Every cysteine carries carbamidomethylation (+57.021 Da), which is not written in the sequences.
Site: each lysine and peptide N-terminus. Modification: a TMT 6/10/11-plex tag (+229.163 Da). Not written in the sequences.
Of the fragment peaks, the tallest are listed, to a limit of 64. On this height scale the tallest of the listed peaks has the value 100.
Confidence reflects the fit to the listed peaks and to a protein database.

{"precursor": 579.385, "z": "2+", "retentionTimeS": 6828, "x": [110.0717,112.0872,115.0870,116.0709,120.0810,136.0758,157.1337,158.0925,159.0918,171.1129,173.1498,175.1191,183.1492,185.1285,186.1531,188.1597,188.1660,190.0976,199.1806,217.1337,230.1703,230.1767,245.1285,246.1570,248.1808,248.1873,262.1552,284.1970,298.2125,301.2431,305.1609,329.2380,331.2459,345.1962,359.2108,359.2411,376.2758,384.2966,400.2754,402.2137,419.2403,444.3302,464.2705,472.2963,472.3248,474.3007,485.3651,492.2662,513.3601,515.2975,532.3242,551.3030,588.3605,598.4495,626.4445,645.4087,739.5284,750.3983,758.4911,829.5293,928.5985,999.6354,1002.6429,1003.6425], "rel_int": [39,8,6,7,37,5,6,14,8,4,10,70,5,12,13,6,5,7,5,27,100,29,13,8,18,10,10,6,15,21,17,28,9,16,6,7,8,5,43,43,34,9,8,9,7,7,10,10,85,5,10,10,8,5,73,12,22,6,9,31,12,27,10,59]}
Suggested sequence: VAIIIPFR
How sure: 80%
Could also be: VAILIPFR (20%)
Leucine and isoleucine cannot be told apart here.
Neutral mass: 1156.755 Da
Fragment matches under the best match: 112.09 R-NH3 immonium | 120.08 F immonium | 157.13 internal-AI-CO | 158.09 y1-NH3 | 175.12 y1 | 185.13 internal-AI | 217.13 internal-PF-CO | 230.17 cleaved tag | 245.13 internal-PF | 298.21 internal-AII | 301.24 a1 | 305.16 y2-NH3 | 329.24 b1 | 400.28 b2 | 402.21 y3-NH3 | 419.24 y3 | 485.37 a3 | 513.36 b3 | 515.30 y4-NH3 | 532.32 y4 | 598.45 a4 | 626.44 b4 | 645.41 y5 | 739.53 b5 | 758.49 y6 | 829.53 y7

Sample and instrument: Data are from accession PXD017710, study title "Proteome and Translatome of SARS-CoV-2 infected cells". Origin (species): Homo sapiens. The sample: run type: fraction series; material: cells; fraction: 8. The proteins had been digested by trypsin. Acquired on Q Exactive HF with HCD.